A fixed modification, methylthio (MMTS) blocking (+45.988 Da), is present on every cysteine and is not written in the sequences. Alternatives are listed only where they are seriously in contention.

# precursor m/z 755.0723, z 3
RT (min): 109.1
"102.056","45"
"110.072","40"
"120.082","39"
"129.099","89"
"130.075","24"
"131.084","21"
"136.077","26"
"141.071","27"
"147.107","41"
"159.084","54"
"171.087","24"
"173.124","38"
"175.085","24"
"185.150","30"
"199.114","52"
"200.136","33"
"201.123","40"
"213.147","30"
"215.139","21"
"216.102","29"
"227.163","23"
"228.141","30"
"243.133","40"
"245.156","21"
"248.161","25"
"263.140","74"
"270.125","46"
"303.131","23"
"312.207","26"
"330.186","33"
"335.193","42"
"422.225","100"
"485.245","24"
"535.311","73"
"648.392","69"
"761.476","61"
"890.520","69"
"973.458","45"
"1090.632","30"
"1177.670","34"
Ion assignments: 248.161 y2, 335.193 y3, 422.225 y4, 535.311 y5, 648.392 y6, 761.476 y7, 890.520 y8, 1090.632 y10, 1177.670 y11, 973.458 b9, 131.084 a2, 102.056 imm. E
Candidates:
#1 ASESQVKENISSLELLISSTK, very high
Calculated mass: 2262.1955 Da
Precursor mass error: -0.2 ppm
Matched intensity: 38%
Cleavages seen: 10 of 20
Protein's organism: Solanum tuberosum
Observed mass: 2262.195 Da
Residues whose order the peaks leave open: A1-N9, S12-L13, T20-K21

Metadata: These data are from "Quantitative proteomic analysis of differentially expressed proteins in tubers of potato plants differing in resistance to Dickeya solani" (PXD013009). Origin (species): Solanum tuberosum. The study compares tuber proteomes of potato cultivars and diploid Solanum hybrid clones that are highly resistant or susceptible to the soft-rot bacterium Dickeya solani. Tubers were wounded and inoculated with bacteria, mock-inoculated with water, or left intact, and sampled 8 hours later for label-free proteomics. Conditions of this sample: material: tuber tissue. The digesting enzyme was trypsin. The spectra were recorded on Q Exactive.